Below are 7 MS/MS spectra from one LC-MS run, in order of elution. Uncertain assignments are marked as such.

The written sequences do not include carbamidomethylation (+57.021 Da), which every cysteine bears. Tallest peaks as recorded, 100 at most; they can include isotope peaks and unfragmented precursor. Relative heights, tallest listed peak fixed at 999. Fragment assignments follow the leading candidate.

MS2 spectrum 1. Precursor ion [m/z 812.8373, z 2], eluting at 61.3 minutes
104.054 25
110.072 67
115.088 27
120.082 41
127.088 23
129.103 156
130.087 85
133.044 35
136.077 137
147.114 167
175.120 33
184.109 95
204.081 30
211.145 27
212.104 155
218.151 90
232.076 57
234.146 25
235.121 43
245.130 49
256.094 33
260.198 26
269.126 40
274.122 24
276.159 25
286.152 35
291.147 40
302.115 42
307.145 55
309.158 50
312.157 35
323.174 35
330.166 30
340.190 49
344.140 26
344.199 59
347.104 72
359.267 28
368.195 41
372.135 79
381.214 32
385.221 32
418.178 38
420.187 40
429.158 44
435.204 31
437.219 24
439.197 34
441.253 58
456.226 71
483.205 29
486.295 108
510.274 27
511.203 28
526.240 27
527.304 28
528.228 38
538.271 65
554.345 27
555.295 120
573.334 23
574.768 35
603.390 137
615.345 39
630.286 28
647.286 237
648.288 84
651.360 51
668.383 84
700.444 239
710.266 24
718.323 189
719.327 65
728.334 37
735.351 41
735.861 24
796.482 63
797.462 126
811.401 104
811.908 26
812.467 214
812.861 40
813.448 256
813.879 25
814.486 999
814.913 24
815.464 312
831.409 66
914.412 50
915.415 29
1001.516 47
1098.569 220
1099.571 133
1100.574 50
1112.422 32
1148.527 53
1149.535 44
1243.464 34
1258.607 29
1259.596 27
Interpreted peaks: 104.054 = immonium M, 110.072 = immonium H, 129.103 = y1-H2O, 130.087 = y1-NH3, 133.044 = immonium C(cam), 136.077 = immonium Y, 147.114 = y1, 204.081 = a2, 218.151 = y2, 232.076 = b2, 347.104 = b3, 381.214 = y3, 526.240 = y8^2+, 574.768 = y9^2+, 630.286 = y10-H2O^2+, 710.266 = b6, 728.334 = y6, 914.412 = y7, 915.415 = y7 isotope, 1112.422 = b9, 1148.527 = y9, 1149.535 = y9 isotope, 1243.464 = b10
Likeliest peptide: ACDEPHWSEMYAK isolated at M+1
Estimated confidence: 99%
Other possibilities: none close
Modifications: only the fixed ones
Monoisotopic mass: 1622.6494 Da
Protein match: Translation initiation factor eIF4G (TIF4631, A0A1D8PI73)

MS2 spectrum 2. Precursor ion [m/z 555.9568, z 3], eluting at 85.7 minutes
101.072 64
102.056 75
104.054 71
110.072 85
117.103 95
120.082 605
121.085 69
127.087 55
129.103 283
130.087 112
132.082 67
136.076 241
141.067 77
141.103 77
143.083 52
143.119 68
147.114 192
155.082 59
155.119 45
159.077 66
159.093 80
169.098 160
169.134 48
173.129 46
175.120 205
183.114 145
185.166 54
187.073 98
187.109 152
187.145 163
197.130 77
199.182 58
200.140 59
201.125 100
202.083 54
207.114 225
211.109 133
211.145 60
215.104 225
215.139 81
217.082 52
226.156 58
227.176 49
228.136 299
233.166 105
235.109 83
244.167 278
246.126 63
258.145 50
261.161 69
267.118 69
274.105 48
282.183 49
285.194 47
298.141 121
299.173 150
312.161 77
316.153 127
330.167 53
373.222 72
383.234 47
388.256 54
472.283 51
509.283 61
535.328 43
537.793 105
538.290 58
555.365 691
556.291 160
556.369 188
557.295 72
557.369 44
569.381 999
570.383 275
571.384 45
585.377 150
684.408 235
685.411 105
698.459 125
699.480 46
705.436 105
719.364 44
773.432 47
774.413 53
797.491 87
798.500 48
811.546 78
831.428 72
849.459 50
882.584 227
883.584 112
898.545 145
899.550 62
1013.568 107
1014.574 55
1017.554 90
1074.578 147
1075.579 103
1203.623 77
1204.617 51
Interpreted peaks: 102.056 = immonium E, 120.082 = immonium F, 121.085 = immonium F isotope, 129.103 = y1-H2O, 130.087 = y1-NH3, 147.114 = y1, 187.109 = y3^2+, 200.140 = a2, 211.109 = b2-NH3, 226.156 = y2-H2O, 228.136 = b2, 244.167 = y2, 298.141 = b3-NH3, 509.283 = y8^2+, 537.793 = y9^2+, 538.290 = y9^2+ isotope, 719.364 = y12^2+, 773.432 = y6, 1017.554 = y8, 1074.578 = y9, 1075.579 = y9 isotope, 1203.623 = y10, 1204.617 = y10 isotope
Likeliest peptide: INSFEGPFFRPEPK isolated at M+1
Estimated confidence: 99%
Other possibilities: none close
Modifications: none
Monoisotopic mass: 1663.8358 Da
Protein match: Tubulin tyrosine ligase (CAALFM_C401730CA, A0A1D8PLC3)

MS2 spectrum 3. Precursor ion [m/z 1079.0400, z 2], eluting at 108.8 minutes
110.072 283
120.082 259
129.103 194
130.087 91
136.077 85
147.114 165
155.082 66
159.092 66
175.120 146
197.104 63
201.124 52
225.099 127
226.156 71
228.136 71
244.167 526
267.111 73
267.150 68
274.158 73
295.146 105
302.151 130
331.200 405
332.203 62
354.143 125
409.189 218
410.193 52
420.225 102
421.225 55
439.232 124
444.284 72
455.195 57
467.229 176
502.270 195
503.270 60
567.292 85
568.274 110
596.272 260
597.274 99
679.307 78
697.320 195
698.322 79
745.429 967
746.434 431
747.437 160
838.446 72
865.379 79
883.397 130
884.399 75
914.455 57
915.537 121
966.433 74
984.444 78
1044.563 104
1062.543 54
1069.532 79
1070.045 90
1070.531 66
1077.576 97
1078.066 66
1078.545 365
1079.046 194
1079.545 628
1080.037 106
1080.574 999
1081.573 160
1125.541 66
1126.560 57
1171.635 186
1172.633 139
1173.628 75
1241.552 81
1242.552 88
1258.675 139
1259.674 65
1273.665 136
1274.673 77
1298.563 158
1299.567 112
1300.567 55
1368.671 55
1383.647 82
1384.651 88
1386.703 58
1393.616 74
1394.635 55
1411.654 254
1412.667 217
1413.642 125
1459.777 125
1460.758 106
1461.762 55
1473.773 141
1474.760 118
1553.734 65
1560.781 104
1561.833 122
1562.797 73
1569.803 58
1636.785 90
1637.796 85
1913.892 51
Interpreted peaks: 110.072 = immonium H, 120.082 = immonium F, 129.103 = y1-H2O, 130.087 = y1-NH3, 147.114 = y1, 155.082 = int(PG), 159.092 = immonium W, 197.104 = int(SH-CO), 201.124 = int(LS), 225.099 = int(SH), 226.156 = y2-H2O, 244.167 = y2, 267.111 = int(HE), 302.151 = int(PGF), 331.200 = y3, 332.203 = y3 isotope, 354.143 = int(ESH), 439.232 = a4, 444.284 = y4, 467.229 = b4, 502.270 = int(PGFLS), 503.270 = int(PGFLS) isotope, 568.274 = a5, 596.272 = b5, 597.274 = b5 isotope, 679.307 = b6-H2O, 697.320 = b6, 698.322 = b6 isotope, 745.429 = y7, 746.434 = y7 isotope, 747.437 = y7 2nd isotope, 865.379 = b7-H2O, 883.397 = b7, 884.399 = b7 isotope, 915.537 = y9, 966.433 = b8-H2O, 984.444 = b8, 1044.563 = y10, 1069.532 = precursor-H2O^2+, 1078.545 = precursor^2+, 1079.046 = precursor^2+ isotope, 1241.552 = b10, 1242.552 = b10 isotope, 1298.563 = b11, 1299.567 = b11 isotope, 1300.567 = b11 2nd isotope, 1411.654 = b12, 1412.667 = b12 isotope, 1459.777 = y13
Likeliest peptide: LESHETWTQEGIPGFLSPK isolated at M+1
Estimated confidence: 99%
Other possibilities: none close
Modifications: none
Monoisotopic mass: 2155.0586 Da
Protein match: Mitochondrial 37S ribosomal protein RSM26 (CAALFM_C504530WA, Q5AK82)

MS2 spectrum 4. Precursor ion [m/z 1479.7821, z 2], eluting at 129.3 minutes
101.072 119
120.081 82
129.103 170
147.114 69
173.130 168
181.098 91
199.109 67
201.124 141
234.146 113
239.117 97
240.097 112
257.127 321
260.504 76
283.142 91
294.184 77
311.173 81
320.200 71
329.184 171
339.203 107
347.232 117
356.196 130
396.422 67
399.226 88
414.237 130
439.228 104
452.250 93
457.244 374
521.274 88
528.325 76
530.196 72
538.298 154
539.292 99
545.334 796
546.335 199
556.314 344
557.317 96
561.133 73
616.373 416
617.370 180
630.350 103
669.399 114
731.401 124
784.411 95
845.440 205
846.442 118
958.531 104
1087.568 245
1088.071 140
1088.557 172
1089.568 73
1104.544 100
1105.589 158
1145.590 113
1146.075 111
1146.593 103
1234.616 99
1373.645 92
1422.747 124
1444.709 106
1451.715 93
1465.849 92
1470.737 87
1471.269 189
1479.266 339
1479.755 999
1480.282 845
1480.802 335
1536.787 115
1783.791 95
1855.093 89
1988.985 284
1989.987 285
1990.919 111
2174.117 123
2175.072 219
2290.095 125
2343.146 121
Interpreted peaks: 101.072 = immonium Q, 120.081 = immonium F, 129.103 = y1-H2O, 147.114 = y1, 173.130 = a2, 181.098 = int(PT-H2O), 199.109 = int(PT), 201.124 = b2, 234.146 = y2, 257.127 = int(QQ), 311.173 = b3-H2O, 329.184 = b3, 339.203 = int(PLQ), 347.232 = y3, 356.196 = int(VQQ), 399.226 = int(PTLS), 414.237 = int(LN[+0.9840]GK), 439.228 = b4-H2O, 457.244 = b4, 538.298 = b5-H2O, 539.292 = b5-NH3, 545.334 = y5, 546.335 = y5 isotope, 556.314 = b5, 557.317 = b5 isotope, 616.373 = y6, 669.399 = b6, 731.401 = y7, 784.411 = b7, 845.440 = y8, 846.442 = y8 isotope, 958.531 = y9, 1087.568 = y20^2+, 1088.071 = y20^2+ isotope, 1088.557 = y10-NH3, 1089.568 = y10-NH3 isotope, 1105.589 = y10, 1234.616 = y11, 1422.747 = b13, 1470.737 = precursor-NH3^2+, 1988.985 = y18, 1989.987 = y18 isotope, 2174.117 = y20
Likeliest peptide: TVQQVLN[+0.9840]GKPLQDSTLEFLNDAPTLSK isolated at M+1
Estimated confidence: 90%
Other possibilities: none close
Modifications: deamidation on N7
Monoisotopic mass: 2956.5393 Da
Protein match: Acyl-coenzyme A oxidase (PXP2, Q5AJD6)

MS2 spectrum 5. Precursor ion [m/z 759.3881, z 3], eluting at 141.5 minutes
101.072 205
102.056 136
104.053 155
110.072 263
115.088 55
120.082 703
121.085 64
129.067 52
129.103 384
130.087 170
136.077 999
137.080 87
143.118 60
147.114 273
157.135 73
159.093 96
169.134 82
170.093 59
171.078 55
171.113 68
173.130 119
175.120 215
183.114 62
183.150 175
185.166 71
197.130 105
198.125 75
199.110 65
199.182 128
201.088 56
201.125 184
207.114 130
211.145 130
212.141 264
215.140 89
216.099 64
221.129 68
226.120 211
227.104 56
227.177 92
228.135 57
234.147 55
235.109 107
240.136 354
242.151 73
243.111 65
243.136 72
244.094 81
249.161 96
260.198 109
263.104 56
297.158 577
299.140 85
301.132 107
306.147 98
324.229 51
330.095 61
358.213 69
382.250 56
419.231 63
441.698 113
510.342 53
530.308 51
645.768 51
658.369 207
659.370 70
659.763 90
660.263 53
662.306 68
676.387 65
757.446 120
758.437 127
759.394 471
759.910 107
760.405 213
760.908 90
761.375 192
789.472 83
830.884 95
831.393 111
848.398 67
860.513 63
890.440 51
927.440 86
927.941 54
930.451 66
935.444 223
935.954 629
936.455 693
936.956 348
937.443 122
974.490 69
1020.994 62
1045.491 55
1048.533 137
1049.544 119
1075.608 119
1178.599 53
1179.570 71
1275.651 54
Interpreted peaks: 101.072 = a1, 102.056 = immonium E, 104.053 = immonium M, 129.103 = y1-H2O, 130.087 = y1-NH3, 147.114 = y1, 216.099 = a2, 244.094 = b2, 260.198 = y2, 658.369 = y6-H2O, 659.370 = y6-H2O isotope, 676.387 = y6, 789.472 = y7, 860.513 = y8, 1075.608 = y10
Likeliest peptide: QDQPGAMTAAEVSQALSLTDLK isolated at M+2
Estimated confidence: 85%
Other possibilities: none close
Modifications: none
Monoisotopic mass: 2273.1209 Da
Protein match: Arf family GTPase (ARL1, Q5AMP3)

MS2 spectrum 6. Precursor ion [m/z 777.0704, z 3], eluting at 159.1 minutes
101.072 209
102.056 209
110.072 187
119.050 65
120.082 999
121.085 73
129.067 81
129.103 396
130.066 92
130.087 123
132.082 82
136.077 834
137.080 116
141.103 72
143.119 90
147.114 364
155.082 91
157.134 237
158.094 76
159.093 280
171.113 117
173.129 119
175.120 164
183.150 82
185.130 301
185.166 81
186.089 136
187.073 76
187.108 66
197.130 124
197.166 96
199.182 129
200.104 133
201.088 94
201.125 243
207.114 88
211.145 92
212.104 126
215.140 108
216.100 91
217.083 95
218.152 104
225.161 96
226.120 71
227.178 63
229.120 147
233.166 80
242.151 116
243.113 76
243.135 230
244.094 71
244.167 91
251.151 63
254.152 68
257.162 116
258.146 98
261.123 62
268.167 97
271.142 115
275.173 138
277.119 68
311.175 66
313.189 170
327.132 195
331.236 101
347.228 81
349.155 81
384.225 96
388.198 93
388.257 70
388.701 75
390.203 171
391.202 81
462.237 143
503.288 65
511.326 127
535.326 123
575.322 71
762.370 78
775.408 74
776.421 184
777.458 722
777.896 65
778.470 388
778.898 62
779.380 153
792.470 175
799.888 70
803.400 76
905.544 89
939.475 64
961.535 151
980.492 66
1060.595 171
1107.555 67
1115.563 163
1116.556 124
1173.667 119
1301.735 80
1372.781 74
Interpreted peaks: 101.072 = a1, 102.056 = immonium E, 120.082 = immonium F, 121.085 = immonium F isotope, 129.103 = y1-H2O, 130.087 = y1-NH3, 136.077 = immonium Y, 137.080 = immonium Y isotope, 147.114 = y1, 200.104 = b2, 201.125 = y2-NH3, 218.152 = y2, 313.189 = b3, 327.132 = int(PND), 331.236 = y3, 349.155 = int(FSN), 391.202 = int(NYI), 462.237 = int(IFSN), 792.470 = y7, 905.544 = y8
Likeliest peptide: QAIFSNPNDAAEYLANYIIAK isolated at M+3
Estimated confidence: 85%
Other possibilities: none close
Modifications: none
Monoisotopic mass: 2325.1641 Da
Protein match: Glucosamine-6-phosphate isomerase (NAG1, Q04802)

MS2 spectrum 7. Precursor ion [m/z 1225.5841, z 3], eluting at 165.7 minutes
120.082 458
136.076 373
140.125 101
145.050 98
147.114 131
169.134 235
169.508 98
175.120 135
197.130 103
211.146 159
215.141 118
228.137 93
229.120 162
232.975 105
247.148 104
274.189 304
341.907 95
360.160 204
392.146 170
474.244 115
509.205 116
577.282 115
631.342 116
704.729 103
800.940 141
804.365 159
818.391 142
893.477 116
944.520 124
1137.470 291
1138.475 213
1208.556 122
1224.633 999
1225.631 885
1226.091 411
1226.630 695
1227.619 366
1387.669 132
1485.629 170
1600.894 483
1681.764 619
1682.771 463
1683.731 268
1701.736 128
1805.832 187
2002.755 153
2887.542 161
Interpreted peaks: 120.082 = immonium F, 136.076 = immonium Y, 175.120 = y1, 247.148 = b2, 274.189 = y2, 392.146 = int(FED), 474.244 = b5-H2O, 804.365 = y7, 944.520 = b9, 1137.470 = y10, 1138.475 = y10 isotope, 1485.629 = y13, 1681.764 = y15, 1682.771 = y15 isotope
Likeliest peptide: VFSASPELIDNSYIDEVLPVYNAGFEDANDDVR isolated at M+1
Estimated confidence: 55%
Other possibilities: none close

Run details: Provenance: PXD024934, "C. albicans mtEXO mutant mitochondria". The sample under study is from Candida albicans. Sample conditions: material: isolated mitochondria; extract: FASP trypsin digest. The digestion used trypsin. Acquisition: HCD on LTQ Orbitrap Elite.